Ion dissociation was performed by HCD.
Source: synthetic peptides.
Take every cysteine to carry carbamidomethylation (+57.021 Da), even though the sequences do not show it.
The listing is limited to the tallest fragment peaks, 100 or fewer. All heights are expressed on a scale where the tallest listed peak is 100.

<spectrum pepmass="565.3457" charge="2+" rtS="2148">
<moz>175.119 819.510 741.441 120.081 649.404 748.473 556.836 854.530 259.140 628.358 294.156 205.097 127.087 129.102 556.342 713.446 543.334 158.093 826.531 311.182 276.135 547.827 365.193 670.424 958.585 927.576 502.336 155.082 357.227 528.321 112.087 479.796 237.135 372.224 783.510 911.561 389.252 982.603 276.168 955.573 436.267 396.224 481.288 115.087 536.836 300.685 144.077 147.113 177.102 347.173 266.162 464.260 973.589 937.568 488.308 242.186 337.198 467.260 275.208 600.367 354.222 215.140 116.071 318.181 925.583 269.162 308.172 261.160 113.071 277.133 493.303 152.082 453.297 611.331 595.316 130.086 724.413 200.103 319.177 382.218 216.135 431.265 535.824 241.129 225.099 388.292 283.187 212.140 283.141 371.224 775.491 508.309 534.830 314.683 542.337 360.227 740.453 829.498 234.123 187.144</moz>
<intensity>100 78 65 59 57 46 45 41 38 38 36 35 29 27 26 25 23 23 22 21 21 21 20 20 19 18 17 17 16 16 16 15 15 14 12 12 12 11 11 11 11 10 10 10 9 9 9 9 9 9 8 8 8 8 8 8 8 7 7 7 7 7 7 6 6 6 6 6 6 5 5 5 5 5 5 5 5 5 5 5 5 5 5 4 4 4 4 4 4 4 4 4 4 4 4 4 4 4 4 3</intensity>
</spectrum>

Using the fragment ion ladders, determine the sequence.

The precursor at m/z 565.3457, charge 2+, has a neutral mass of 1128.677 Da.

y ladder as read from the C-terminus, with water plus a proton (19.018) as the base:
y1 175.119: +156.101 = R
y2 276.168: +101.049 = T
y3 389.252: +113.084 = L/I
y4 502.336: +113.084 = L/I
y5 649.404: +147.068 = F
y6 748.473: +99.069 = V
y7 819.510: +71.037 = A
Whole peptide (MH+) minus the last y ion: 310.17 = a stretch that the mass alone does not identify

b series (read from the N-terminus; start 1.007, a proton):
b2 155.082: +154.075 = a gap (could be G + P, in either order)
b3 311.182: +156.100 = R
b4 382.218: +71.036 = A
b5 481.288: +99.070 = V
b6 628.358: +147.070 = F
b7 741.441: +113.083 = L/I
b8 854.530: +113.089 = L/I
b9 955.573: +101.043 = T
Taking water and the last b ion from MH+ leaves 156.10 = R

These steps get as far as <gap 154.075>RAVFLLTR, leaving the gaps open. L stands for leucine or isoleucine, which have the same mass.

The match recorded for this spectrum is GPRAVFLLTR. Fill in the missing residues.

GP weighs 154.074, for the gap of 154.075.
The peptide's calculated mass is 1128.677 Da.

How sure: 0.99
Ions assigned: 112.087 is imm R-17 | 120.081 is imm F | 127.087 is a2 | 155.082 is b2 | 158.093 is y1-17 | 175.119 is y1 | 187.144 is internal LT-28 | 215.140 is internal LT | 259.140 is y2-17 | 261.160 is internal FL | 276.168 is y2 | 283.187 is a3 | 294.156 is b3-17 | 311.182 is b3 | 314.683 is b6^2+ | 318.181 is internal AVF | 360.227 is internal VFL | 365.193 is b4-17 | 371.224 is b7^2+ | 372.224 is y3-17 | 382.218 is b4 | 389.252 is y3 | 431.265 is internal AVFL | 453.297 is a5 | 464.260 is b5-17 | 479.796 is y8-17^2+ | 481.288 is b5 | 488.308 is y8^2+ | 502.336 is y4 | 528.321 is y9-17^2+ | 536.836 is y9^2+ | 556.342 is p-18^2+ | 556.836 is p-17^2+ | 600.367 is a6 | 611.331 is b6-17 | 628.358 is b6 | 649.404 is y5 | 713.446 is a7 | 724.413 is b7-17 | 741.441 is b7 | 748.473 is y6 | 819.510 is y7 | 826.531 is a8 | 854.530 is b8 | 927.576 is a9 | 937.568 is b9-18 | 955.573 is b9 | 958.585 is y8-17